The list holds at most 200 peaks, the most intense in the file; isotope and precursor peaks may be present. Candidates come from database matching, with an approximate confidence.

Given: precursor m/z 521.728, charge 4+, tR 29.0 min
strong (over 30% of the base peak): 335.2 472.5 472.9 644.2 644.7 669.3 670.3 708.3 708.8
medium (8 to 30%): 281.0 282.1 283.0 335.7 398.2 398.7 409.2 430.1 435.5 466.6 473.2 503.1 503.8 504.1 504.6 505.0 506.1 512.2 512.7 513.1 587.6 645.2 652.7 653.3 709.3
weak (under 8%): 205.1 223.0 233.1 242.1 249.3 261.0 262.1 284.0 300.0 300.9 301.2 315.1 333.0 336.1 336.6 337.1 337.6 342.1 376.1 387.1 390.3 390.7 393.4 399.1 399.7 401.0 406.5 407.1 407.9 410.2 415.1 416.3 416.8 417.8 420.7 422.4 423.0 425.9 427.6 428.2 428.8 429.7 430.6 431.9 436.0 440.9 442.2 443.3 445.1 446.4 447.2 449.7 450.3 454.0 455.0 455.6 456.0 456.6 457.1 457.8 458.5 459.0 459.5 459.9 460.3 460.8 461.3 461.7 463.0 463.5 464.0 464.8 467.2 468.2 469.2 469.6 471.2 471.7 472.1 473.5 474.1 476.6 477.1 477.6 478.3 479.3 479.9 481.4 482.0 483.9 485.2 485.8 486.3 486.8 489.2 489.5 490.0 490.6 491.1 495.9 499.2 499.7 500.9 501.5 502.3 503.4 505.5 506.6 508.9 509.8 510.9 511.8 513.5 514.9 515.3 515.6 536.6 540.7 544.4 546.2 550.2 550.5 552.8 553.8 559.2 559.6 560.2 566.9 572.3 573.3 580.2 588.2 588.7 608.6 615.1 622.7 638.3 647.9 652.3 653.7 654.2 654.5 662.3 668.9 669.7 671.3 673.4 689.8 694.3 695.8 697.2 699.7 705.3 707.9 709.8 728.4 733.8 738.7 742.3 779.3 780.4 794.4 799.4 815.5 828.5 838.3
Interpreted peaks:
409.2 y3
572.3 y4
669.3 y5
335.2 y5++
512.7 y8++
430.1 b3
587.6 b10++
644.2 b11++
708.3 b12++
472.5 b12+++
283.0 b2-H2O
505.0 b13+++ or a4
410.2 y3 13C
573.3 y4 13C
Interpretation: HYECSTDHSNLQPYFSR
ID confidence: 98%
Mods: none; Molecular formula: C90H126N26O30S; Theoretical neutral mass: 2082.8854 Da; Matched intensity: 37%; Cleavages seen: 7 of 16; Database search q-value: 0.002; Neutral mass: 2082.883 Da; Residues whose order the peaks leave open: H1-E3, C4-S9, F15-R17

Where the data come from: Species: Mus musculus. Retinas homogenized in Tris with lithium dodecyl sulfate, reduced, alkylated, methanol-precipitated, trypsin digested, HLB cleanup; nanoLC (Aurora C18, 120 min gradient) with DIA on Orbitrap Eclipse, HCD. Recorded for this sample: material: retina. Cleaved with trypsin. The spectra come from Orbitrap Eclipse, and fragmentation was by CID. Fragment tolerance: 0.5 m/z.